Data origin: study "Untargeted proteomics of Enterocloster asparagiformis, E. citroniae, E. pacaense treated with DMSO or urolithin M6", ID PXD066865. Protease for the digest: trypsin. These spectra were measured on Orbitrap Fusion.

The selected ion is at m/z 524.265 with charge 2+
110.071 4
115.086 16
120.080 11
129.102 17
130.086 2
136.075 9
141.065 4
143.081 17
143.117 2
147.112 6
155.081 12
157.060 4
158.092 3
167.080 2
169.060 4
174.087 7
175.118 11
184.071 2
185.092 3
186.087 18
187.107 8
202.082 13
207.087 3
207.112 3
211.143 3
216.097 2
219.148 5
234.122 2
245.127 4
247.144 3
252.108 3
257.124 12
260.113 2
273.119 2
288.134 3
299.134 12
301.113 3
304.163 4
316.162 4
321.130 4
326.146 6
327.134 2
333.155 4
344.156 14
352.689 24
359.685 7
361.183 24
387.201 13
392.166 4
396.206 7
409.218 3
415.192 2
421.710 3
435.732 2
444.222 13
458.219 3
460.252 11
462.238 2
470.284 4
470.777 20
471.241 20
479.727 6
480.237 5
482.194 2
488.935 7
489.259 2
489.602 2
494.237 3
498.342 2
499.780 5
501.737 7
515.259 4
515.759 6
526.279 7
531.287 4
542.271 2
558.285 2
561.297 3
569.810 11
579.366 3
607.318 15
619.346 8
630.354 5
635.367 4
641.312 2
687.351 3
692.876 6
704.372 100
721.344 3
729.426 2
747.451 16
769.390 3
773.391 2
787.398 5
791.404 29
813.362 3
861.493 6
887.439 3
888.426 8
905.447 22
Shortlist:
1. AANSPFVGER (99%)
Molecular formula: C45H70N14O15 | Calculated monoisotopic mass: 1046.5145 Da | Intensity explained: 59% | Cleavages seen: 8 of 9 | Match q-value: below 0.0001 | From protein: Dihydroorotase (pyrC, C0DB45) | Location: 410-419 | Taxon: [Clostridium] asparagiforme | Order taken from the database: none
Peak annotations:
y6+	704.372
y7+	791.404
y6++	352.689
y3+	361.183
y8+	905.447
internal-AN	186.087
b2+	143.081
a2+	115.086
y5+	607.318
b4+	344.156
y7-H2O++	387.201
y8-H2O++	444.222
internal-NS	202.082
internal-NSP	299.134
b3+	257.124
imm F	120.080
y1+	175.118
y4+	460.252
y8-NH3+	888.426
internal-NS-CO	174.087
y7++	396.206
b4-H2O+	326.146
internal-FV-CO	219.148
y9-NH3++	480.237
a4+	316.162
internal-PF	245.127
parent-H2O++	515.259
y2+	304.163
b7+	687.351
internal-FV	247.144
y1-NH3+	158.092
y8-H2O+	887.439
internal-SP	185.092
internal-ANS	273.119
y7-H2O+	773.391
internal-NS-H2O	184.071
internal-SP-H2O	167.080